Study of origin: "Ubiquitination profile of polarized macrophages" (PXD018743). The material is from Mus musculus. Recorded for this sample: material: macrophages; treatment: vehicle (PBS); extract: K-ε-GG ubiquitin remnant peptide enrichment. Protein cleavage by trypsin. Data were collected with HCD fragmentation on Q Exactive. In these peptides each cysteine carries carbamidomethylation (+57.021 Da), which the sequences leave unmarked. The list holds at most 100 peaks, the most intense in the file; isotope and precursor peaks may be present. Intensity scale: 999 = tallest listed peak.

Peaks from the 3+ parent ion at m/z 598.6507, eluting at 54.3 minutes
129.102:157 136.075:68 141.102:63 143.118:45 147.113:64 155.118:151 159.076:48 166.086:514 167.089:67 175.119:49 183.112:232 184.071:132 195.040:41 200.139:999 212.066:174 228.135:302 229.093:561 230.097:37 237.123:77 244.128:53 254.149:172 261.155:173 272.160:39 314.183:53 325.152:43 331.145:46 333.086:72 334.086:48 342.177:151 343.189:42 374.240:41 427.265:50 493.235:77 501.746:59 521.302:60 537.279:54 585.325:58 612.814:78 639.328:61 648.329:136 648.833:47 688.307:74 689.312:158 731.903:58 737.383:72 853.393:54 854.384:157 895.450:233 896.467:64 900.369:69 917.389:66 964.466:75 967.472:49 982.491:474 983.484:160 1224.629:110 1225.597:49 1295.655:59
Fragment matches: y1 (147.113) | y2 (261.155) | y3 (374.240) | y4 (521.302) | y6 (737.383) | y8 (895.450) | y9 (982.491) | y10 (1224.629) | y10++ (612.814) | y11 (1295.655) | y11++ (648.329) | b2 (228.135) | y1-H2O (129.102) | y2-NH3 (244.128) | y9-H2O (964.466) | y11-H2O++ (639.328) | a2 (200.139) | internal-GT (159.076) | internal-LGT-H2O (254.149) | internal-LGT (272.160) | internal-AK[GG] (314.183) | internal-IAK[GG] (427.265) | y11++ isotope (648.833)
Sequences that fit:
#1 NLGTIAK[GG]SGTSEFLNK, probability 99%
Mods: a diglycine remnant of ubiquitin on K7 | Calculated monoisotopic mass: 1792.9319 Da | Matched intensity: 48% | Neutral mass: 1792.930 Da | Stretches of unproven order: N1-L2, G3-I5, G9-T10, S11-E12